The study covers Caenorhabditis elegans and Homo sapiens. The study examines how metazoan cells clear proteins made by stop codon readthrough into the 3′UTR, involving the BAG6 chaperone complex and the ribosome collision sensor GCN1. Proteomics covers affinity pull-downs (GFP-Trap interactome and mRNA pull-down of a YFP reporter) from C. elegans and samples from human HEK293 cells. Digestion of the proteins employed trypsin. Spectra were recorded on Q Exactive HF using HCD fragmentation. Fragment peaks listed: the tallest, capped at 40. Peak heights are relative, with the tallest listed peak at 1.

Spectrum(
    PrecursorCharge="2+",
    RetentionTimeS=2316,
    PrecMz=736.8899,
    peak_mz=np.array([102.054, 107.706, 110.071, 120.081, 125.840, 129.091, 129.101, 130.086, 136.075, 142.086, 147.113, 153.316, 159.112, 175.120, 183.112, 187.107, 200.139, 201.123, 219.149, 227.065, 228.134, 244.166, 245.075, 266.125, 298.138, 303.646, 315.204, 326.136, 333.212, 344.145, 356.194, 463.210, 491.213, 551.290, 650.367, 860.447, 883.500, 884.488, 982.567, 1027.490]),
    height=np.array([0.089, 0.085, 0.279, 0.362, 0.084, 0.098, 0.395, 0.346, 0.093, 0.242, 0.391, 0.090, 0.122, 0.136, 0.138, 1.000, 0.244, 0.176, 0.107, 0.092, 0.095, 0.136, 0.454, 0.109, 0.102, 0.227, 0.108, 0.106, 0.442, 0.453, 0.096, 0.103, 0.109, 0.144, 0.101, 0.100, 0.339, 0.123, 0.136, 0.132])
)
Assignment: EDVFVHQTAIK[Carboxymethyl]K
Certainty: likely, 75%
Interpreted peaks:
m/z 147.11: y1
m/z 333.21: y2
m/z 883.50: y7
m/z 982.57: y8
m/z 245.08: b2
m/z 344.15: b3
m/z 491.21: b4
m/z 1027.49: b9
m/z 129.10: y1-18
m/z 130.09: y1-17
m/z 315.20: y2-18
m/z 227.07: b2-18
m/z 326.14: b3-18
m/z 102.05: a1
m/z 266.13: internal HQ
m/z 110.07: imm H
m/z 120.08: imm F